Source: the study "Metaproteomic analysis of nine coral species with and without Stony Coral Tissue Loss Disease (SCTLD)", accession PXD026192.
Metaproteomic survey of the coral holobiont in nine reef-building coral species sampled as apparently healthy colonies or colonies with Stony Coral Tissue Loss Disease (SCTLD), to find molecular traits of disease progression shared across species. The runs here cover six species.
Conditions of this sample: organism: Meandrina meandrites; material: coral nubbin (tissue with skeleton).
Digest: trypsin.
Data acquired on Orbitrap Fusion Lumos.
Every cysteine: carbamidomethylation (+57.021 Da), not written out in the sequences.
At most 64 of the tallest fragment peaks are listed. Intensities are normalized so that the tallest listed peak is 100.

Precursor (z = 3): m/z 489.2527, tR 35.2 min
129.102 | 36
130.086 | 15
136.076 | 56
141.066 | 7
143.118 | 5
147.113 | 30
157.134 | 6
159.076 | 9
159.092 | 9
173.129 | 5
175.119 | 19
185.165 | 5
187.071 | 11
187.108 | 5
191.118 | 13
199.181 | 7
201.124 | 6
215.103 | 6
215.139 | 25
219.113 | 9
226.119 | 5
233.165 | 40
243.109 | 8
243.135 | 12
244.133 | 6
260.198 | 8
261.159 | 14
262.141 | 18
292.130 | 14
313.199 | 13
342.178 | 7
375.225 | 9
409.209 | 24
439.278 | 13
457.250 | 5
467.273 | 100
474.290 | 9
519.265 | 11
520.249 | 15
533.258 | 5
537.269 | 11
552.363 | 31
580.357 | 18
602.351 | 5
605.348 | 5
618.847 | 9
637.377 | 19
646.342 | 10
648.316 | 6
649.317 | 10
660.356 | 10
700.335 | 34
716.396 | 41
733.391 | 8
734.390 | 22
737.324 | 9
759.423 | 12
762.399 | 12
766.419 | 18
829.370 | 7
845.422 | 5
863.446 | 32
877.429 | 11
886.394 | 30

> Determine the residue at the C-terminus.
That is lysine (K).

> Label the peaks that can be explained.
147.113 [y(1)], 262.141 [y(2)], 409.209 [y(3)], 537.269 [y(4)], 700.335 [y(5)], 829.370 [y(6)], 886.394 [y(7)], 313.199 [b(3)], 467.273 [b(5)], 580.357 [b(6)], 637.377 [b(7)], 766.419 [b(8)], 129.102 [y(1)-H2O], 130.086 [y(1)-NH3], 244.133 [y(2)-H2O], 439.278 [a(5)], 552.363 [a(6)], 159.076 [int GE-CO], 187.071 [int GE], 292.130 [int YQ], 136.076 [imm Y]

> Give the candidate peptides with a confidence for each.
RVGPGLGEYQFDK
Match probability: 0.99
Close rivals: none close

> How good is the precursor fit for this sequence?
m/z (calc) = 489.2527; error = +0.1 ppm.

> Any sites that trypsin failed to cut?
1 found, after R1.

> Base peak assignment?
m/z 467.273, ion b(5), the first 5 residues (RVGPG), charge 1+.

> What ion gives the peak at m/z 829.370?
m/z: 829.370 | Ion: y(6) | Description: the last 6 residues (EYQFDK), charge 1+